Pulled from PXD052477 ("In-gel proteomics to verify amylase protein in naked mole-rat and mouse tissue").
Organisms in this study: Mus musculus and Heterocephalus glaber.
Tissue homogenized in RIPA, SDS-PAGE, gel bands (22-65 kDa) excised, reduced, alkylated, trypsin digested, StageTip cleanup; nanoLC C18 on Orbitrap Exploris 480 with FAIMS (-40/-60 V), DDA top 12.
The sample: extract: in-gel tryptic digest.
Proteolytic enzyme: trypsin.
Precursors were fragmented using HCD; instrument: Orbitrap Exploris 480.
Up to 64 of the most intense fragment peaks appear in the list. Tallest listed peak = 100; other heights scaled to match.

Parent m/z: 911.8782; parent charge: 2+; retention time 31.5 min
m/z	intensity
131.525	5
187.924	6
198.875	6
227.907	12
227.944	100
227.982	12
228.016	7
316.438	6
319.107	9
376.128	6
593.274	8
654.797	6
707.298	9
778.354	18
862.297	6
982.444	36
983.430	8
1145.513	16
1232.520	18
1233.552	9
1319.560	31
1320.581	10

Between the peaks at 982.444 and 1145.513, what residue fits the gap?
Between the peaks lies a gap of 163.069, matching tyrosine (Y), for which the residue mass is 163.063.

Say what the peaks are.
593.274,y5
778.354,y7
982.444,y9
1145.513,y10
1232.520,y11
1319.560,y12
319.107,b3
376.128,b4

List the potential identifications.
GNM(+15.99)GQSSYGFANSAMER (prob. 99%)

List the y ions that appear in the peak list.
y5, y7, y9, y10, y11 and y12.

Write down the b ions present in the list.
b3 and b4.